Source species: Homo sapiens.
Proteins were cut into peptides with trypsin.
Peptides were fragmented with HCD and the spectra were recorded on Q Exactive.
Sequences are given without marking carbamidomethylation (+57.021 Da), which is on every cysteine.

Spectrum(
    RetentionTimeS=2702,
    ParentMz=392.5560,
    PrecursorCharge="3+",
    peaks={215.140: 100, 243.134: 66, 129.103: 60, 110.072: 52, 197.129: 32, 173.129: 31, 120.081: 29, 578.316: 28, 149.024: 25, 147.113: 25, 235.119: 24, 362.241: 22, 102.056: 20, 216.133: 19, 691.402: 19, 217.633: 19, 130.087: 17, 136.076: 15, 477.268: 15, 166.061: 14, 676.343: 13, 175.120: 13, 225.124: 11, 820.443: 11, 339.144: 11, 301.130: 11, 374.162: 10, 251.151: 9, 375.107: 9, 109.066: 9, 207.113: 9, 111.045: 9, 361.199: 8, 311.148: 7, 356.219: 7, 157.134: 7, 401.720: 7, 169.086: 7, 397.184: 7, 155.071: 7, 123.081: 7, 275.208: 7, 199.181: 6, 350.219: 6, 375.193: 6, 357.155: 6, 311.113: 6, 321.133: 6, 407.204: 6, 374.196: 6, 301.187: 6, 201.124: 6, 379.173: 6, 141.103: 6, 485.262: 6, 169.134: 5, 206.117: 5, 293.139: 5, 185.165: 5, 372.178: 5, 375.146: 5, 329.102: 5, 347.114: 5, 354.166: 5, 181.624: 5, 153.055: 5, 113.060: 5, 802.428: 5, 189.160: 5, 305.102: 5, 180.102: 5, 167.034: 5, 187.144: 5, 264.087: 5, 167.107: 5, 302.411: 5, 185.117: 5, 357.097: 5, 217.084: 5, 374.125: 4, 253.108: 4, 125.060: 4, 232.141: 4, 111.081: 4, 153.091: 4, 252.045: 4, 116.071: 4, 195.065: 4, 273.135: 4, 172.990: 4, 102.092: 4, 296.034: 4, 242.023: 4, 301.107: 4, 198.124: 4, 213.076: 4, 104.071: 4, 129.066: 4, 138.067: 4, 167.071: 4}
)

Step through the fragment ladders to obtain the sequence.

The precursor ion at m/z 392.5560 carries charge 3+, so its neutral mass is 1174.646 Da.

y series, reading in from the C-terminus, initial value water plus a proton (19.018):
y1 147.113: +128.095 = K
y2 275.208: +128.095 = K
y3 362.241: +87.033 = S
y4 477.268: +115.027 = D
y5 578.316: +101.048 = T
y6 691.402: +113.086 = L/I
y7 820.443: +129.041 = E
Delta (MH+ - last y): 355.21 = a gap (residues unknown)

b ladder, read from the N-terminal end, beginning with a proton (1.007):
b2 243.134: +242.127 = a gap consistent with E + L/I, or K + N
b3 356.219: +113.085 = L/I
b4 485.262: +129.043 = E

Reading, N- to C-terminus: <242.127>LELTDSKK (unresolved stretches are given as masses). Any L could be I.

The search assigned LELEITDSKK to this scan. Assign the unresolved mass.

242.127 = LE (calculated 242.127)
Whole peptide: calculated 1174.645 Da, measured 1174.646.

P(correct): 99%
Peak assignments:
- y1, 147.113
- y2, 275.208
- y3, 362.241
- y3^2, 181.624
- y4, 477.268
- y5, 578.316
- y6, 691.402
- y7, 820.443
- b2, 243.134
- b3, 356.219
- b4, 485.262
- y1-H2O, 129.103
- y1-NH3, 130.087
- y7-H2O, 802.428
- y7-H2O^2, 401.720
- b2-H2O, 225.124
- a2, 215.140
- internal ELE-H2O, 354.166
- internal ELE, 372.178
- immonium E, 102.056